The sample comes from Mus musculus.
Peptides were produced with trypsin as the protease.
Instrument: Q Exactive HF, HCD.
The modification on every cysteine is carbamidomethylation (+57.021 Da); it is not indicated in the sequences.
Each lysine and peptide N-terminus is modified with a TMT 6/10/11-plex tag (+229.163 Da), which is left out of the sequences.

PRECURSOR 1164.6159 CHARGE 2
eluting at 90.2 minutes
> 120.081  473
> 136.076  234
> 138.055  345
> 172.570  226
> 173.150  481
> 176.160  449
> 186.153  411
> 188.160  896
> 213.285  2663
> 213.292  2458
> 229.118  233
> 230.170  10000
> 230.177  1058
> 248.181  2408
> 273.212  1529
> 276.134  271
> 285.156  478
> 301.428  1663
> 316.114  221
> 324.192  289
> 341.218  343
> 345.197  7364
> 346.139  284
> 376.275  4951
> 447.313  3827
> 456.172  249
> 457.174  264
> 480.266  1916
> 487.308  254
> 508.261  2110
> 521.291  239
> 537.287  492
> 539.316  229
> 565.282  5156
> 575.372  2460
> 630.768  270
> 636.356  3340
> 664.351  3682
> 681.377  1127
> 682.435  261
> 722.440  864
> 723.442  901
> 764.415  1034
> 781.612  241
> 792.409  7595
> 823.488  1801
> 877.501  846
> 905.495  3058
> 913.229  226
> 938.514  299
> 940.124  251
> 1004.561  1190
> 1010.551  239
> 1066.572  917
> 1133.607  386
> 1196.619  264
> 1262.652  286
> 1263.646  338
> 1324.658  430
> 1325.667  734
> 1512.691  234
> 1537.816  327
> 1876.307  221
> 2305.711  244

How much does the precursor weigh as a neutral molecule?
2327.217 Da, obtained as 2 × (m/z − 1.00728).

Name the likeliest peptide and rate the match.
DYGVQLVEEGADTFQAK (0.99)

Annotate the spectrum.
immonium F (120.081), immonium Y (136.076), internal-VE (229.118), tag ion (230.170), internal-FQ (276.134), internal-GVQ (285.156), internal-EEG (316.114), internal-VQL (341.218), b1 (345.197), y1 (376.275), y2 (447.313), a2 (480.266), b2 (508.261), a3 (537.287), b3 (565.282), y3 (575.372), a4 (636.356), b4 (664.351), y4 (722.440), a5 (764.415), b5 (792.409), y5 (823.488), a6 (877.501), b6 (905.495), y6 (938.514), b7 (1004.561), y8 (1066.572), b8 (1133.607), b9 (1262.652), b9 isotope (1263.646), y10 (1324.658)

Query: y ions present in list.
y1, y2, y3, y4, y5, y6, y8 and y10.

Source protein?
Large ribosomal subunit protein uL15m (Mrpl15, Q9CPR5), residues 134 to 150.

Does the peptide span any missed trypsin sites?
There are none.

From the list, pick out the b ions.
b1, b2, b3, b4, b5, b6, b7, b8 and b9.